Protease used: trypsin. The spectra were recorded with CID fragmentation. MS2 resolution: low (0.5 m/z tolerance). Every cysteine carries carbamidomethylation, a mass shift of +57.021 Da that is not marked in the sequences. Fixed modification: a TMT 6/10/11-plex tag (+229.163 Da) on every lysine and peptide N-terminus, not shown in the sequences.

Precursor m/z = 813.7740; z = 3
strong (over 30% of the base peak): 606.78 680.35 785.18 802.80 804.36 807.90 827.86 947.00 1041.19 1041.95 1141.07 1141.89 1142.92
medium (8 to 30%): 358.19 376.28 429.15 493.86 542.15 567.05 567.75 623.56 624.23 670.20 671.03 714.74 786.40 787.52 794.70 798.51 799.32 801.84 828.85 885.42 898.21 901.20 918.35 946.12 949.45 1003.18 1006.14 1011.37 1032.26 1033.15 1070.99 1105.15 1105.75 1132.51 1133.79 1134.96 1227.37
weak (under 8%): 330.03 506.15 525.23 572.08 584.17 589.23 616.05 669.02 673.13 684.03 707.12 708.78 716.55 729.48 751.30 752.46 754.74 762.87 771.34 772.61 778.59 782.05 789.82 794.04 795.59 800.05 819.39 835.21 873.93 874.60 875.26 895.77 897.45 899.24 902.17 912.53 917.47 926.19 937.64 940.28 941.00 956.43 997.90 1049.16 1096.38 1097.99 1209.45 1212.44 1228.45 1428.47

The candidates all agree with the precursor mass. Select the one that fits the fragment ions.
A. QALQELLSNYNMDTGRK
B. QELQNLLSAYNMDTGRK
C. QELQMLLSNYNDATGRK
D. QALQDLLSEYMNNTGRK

QALQDLLSEYMNNTGRK, listed as D. A count of matched b and y ions gives 13 for A, 6 for B, 5 for C and 26 for D.

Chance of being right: 99%
Fragment assignments: 807.90 -> precursor-H2O^3+; 827.86 -> y12^2+; 785.18 -> b5; 1041.19 -> y16^2+; 606.78 -> y8^2+; 804.36 -> y5; 949.45 -> y14^2+; 1006.14 -> y15^2+; 885.42 -> y13^2+; 714.74 -> y10^2+; 358.19 -> b1 or y1-H2O; 542.15 -> b3; 918.35 -> y6; 1011.37 -> b7; 429.15 -> b2; 670.20 -> b4; 376.28 -> y1; 771.34 -> y11^2+; 1428.47 -> y10; 1212.44 -> y8; 589.23 -> y3